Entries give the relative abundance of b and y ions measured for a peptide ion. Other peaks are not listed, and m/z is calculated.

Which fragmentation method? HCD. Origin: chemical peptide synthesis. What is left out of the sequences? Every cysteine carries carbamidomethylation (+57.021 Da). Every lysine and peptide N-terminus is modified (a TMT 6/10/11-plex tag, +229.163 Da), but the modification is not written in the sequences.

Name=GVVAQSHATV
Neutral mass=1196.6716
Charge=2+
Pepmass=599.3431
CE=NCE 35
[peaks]
110.071 0.960 [imm(H)]; 287.192 0.040 [b1]; 386.260 0.100 [b2]; 427.230 0.080 [y4]; 454.761 0.970 [b7++]; 485.328 0.220 [b3]; 490.280 0.670 [b8++]; 514.262 0.050 [y5]; 540.804 0.370 [b9++]; 556.366 0.270 [b4];
684.424 0.540 [b5]; 771.456 1.000 [b6]

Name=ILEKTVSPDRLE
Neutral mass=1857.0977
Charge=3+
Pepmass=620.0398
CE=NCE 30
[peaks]
148.060 0.170 [y1]; 261.145 0.138 [y2]; 343.254 0.362 [b1]; 417.246 0.872 [y3]; 456.338 0.096 [b2]; 471.823 0.245 [b4++]; 522.347 0.192 [b5++]; 571.881 0.713 [b6++]; 585.381 0.149 [b3]; 615.397 0.936 [b7++];
629.325 0.064 [y5]; 637.369 0.425 [y9++]; 663.924 0.489 [b8++]; 701.891 0.170 [y10++]; 716.357 0.266 [y6]; 721.437 1.000 [b9++]; 758.433 0.479 [y11++]; 799.488 0.085 [b10++]; 916.473 0.064 [y8]

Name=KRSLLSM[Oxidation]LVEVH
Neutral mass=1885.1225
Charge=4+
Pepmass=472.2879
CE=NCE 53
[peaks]
156.077 1.000 [y1]; 248.515 0.060 [b2+++]; 255.145 0.070 [y2]; 277.525 0.040 [b3+++]; 294.218 0.070 [b1++]; 315.220 0.020 [b4+++]; 352.915 0.020 [b5+++]; 372.268 0.040 [b2++]; 381.925 0.040 [b6+++]; 415.784 0.030 [b3++];
472.326 0.060 [b4++]; 528.868 0.050 [b5++]; 572.384 0.140 [b6++]; 587.428 0.030 [b1]; 943.645 0.010 [b4]

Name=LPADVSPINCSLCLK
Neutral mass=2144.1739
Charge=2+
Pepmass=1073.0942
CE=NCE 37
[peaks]
343.254 1.000 [b1]; 376.276 0.410 [y1]; 489.360 0.180 [y2]; 626.371 0.770 [b4]; 649.390 0.350 [y3]; 725.440 0.250 [b5]; 762.474 0.170 [y4]; 812.472 0.360 [b6]; 849.507 0.240 [y5]; 1009.537 0.240 [y6];
1022.608 0.120 [b8]; 1123.580 0.470 [y7]; 1136.651 0.080 [b9]; 1333.717 0.850 [y9]; 1383.714 0.090 [b11]; 1420.749 0.390 [y10]; 1496.798 0.090 [b12]; 1519.817 0.200 [y11]; 1634.844 0.100 [y12]; 1802.934 0.380 [y14]

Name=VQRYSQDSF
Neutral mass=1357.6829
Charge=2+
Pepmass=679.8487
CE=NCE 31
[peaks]
166.086 0.060 [y1]; 253.118 0.050 [y2]; 329.239 0.060 [b1]; 368.145 0.010 [y3]; 432.250 0.020 [b5++]; 457.297 0.030 [b2]; 496.280 0.050 [b6++]; 553.793 1.000 [b7++]; 597.309 0.140 [b8++]; 613.398 0.020 [b3];
902.400 0.020 [y7]; 991.552 0.020 [b6]; 1030.459 0.090 [y8]; 1106.579 0.040 [b7]; 1193.611 0.010 [b8]

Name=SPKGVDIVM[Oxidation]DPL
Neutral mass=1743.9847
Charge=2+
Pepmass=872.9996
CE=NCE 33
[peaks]
229.155 0.300 [y2]; 317.202 0.070 [b1]; 344.182 0.070 [y3]; 491.217 0.030 [y4]; 521.818 0.400 [b6++]; 578.361 0.150 [b7++]; 627.895 0.270 [b8++]; 701.412 0.160 [b9++]; 758.926 1.000 [b10++]; 771.513 0.010 [b3];
807.452 0.040 [b11++]; 927.603 0.020 [b5]; 1042.630 0.070 [b6]; 1155.714 0.040 [b7]; 1254.782 0.060 [b8]; 1401.818 0.020 [b9]; 1516.844 0.030 [b10]

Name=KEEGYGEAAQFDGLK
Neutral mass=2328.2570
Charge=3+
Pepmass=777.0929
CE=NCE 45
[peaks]
294.218 0.080 [b1++]; 358.739 0.220 [b2++]; 376.276 1.000 [y1]; 423.260 0.370 [b3++]; 451.771 0.350 [b4++]; 489.360 0.180 [y2]; 533.303 0.320 [b5++]; 539.808 0.080 [y8++]; 546.381 0.950 [y3]; 561.813 0.620 [b6++];
587.428 0.250 [b1]; 604.330 0.040 [y9++]; 626.335 0.940 [b7++]; 661.408 0.360 [y4]; 661.853 0.290 [b8++]; 697.372 0.050 [b9++]; 716.471 0.160 [b2]; 761.401 0.020 [b10++]; 808.477 0.190 [y5]; 845.513 0.150 [b3];
902.535 0.130 [b4]; 936.535 0.040 [y6]; 1007.572 0.020 [y7]; 1065.598 0.110 [b5]; 1122.620 0.120 [b6]; 1251.662 0.140 [b7]; 1322.699 0.050 [b8]

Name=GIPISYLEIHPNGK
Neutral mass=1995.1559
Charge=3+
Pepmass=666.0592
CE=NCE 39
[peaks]
287.192 0.090 [b1]; 322.700 0.090 [y4++]; 376.276 0.040 [y1]; 391.230 0.070 [y5++]; 400.276 0.270 [b2]; 433.297 0.160 [y2]; 497.328 0.010 [b3]; 512.293 0.020 [y7++]; 547.340 0.180 [y3]; 610.413 0.100 [b4];
644.393 1.000 [y4]; 676.892 0.020 [b10++]; 697.445 0.180 [b5]; 781.452 0.070 [y5]; 798.951 0.020 [y12++]; 860.508 0.230 [b6]; 894.536 0.020 [y6]; 973.592 0.080 [b7]; 1023.578 0.010 [y7]; 1102.635 0.310 [b8];
1215.719 0.090 [b9]

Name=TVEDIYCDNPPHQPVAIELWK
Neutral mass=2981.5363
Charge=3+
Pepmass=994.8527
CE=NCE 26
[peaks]
331.218 0.045 [b1]; 376.276 0.225 [y1]; 430.286 0.022 [b2]; 559.329 0.034 [b3]; 562.355 0.090 [y2]; 656.895 0.022 [y9++]; 674.356 0.169 [b4]; 675.439 0.056 [y3]; 725.424 0.056 [y10++]; 773.951 0.045 [y11++];
787.440 0.124 [b5]; 804.482 0.124 [y4]; 822.477 0.742 [y12++]; 835.888 0.360 [b12++]; 879.499 0.528 [y13++]; 899.917 1.000 [b13++]; 917.566 0.079 [y5]; 950.503 0.124 [b6]; 997.978 0.112 [b15++]; 1033.496 0.079 [b16++];
1090.038 0.045 [b17++]; 1098.559 0.034 [y16++]; 1110.534 0.034 [b7]; 1154.559 0.067 [b18++]; 1155.101 0.169 [y17++]; 1184.724 0.843 [y8]; 1211.102 0.045 [b19++]; 1225.561 0.371 [b8]; 1304.141 0.056 [b20++]; 1312.783 0.101 [y9];
1339.604 0.371 [b9]; 1436.656 0.079 [b10]; 1449.842 0.045 [y10]

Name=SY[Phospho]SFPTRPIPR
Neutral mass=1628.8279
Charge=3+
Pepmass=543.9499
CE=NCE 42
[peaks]
175.119 0.490 [y1]; 241.658 0.030 [y4++]; 272.172 0.510 [y2]; 317.202 0.170 [b1]; 319.708 0.060 [y5++]; 370.232 0.050 [y6++]; 385.256 0.060 [y3]; 418.759 0.430 [y7++]; 482.309 1.000 [y4]; 492.293 0.110 [y8++];
535.809 0.090 [y9++]; 560.232 0.160 [b2]; 574.771 0.140 [b7++]; 623.297 0.030 [b8++]; 638.410 0.020 [y5]; 647.264 0.480 [b3]; 657.324 0.070 [y10++]; 679.839 0.080 [b9++]; 728.365 0.070 [b10++]; 739.457 0.010 [y6];
794.332 0.320 [b4]; 836.510 0.050 [y7]; 891.385 0.010 [b5]; 992.433 0.020 [b6]

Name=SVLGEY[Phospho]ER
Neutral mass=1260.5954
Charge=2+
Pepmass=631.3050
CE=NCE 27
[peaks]
175.119 1.000 [y1]; 317.202 0.430 [b1]; 416.271 0.770 [b2]; 529.355 0.900 [b3]; 547.191 0.510 [y3]; 586.376 0.210 [b4]; 715.419 0.680 [b5]; 733.255 0.670 [y5]; 846.339 0.490 [y6]; 945.408 0.230 [y7];
958.448 0.170 [b6]; 1087.491 0.600 [b7]

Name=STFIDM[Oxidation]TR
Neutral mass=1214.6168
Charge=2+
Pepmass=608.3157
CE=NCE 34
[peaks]
175.119 0.480 [y1]; 276.167 0.120 [y2]; 317.202 0.150 [b1]; 418.250 0.160 [b2]; 423.202 0.340 [y3]; 538.229 0.030 [y4]; 565.318 0.350 [b3]; 678.402 0.230 [b4]; 793.429 1.000 [b5]; 798.381 0.030 [y6];
899.429 0.030 [y7]; 940.465 0.040 [b6]; 1041.512 0.030 [b7]

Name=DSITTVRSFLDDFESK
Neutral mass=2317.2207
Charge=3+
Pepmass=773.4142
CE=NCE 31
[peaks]
345.197 0.118 [b1]; 376.276 0.039 [y1]; 432.229 0.039 [b2]; 463.308 0.177 [y2]; 501.793 0.118 [b7++]; 545.313 0.078 [b3]; 592.350 0.078 [y3]; 675.385 0.039 [b10++]; 732.898 0.941 [b11++]; 739.419 0.471 [y4];
747.409 0.059 [b5]; 790.412 1.000 [b12++]; 846.477 0.059 [b6]; 854.446 0.412 [y5]; 863.946 0.039 [b13++]; 887.465 0.078 [y13++]; 928.467 0.118 [b14++]; 944.007 0.039 [y14++]; 969.473 0.078 [y6]; 987.523 0.118 [y15++];
1082.557 0.392 [y7]; 1316.657 0.039 [y9]

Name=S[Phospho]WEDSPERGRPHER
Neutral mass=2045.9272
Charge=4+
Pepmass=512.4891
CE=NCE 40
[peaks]
175.119 0.370 [y1]; 269.640 0.060 [y4++]; 303.171 0.070 [y7+++]; 304.162 0.050 [y2]; 346.185 0.010 [y8+++]; 376.202 0.090 [y6++]; 378.536 0.040 [y9+++]; 397.169 0.050 [b1]; 407.546 1.000 [y10+++]; 441.220 0.050 [y3];
445.889 0.050 [y11+++]; 454.252 0.020 [y7++]; 488.903 0.020 [y12+++]; 538.273 0.170 [y4]; 610.816 0.030 [y10++]; 732.851 0.020 [y12++]; 827.317 0.050 [b4]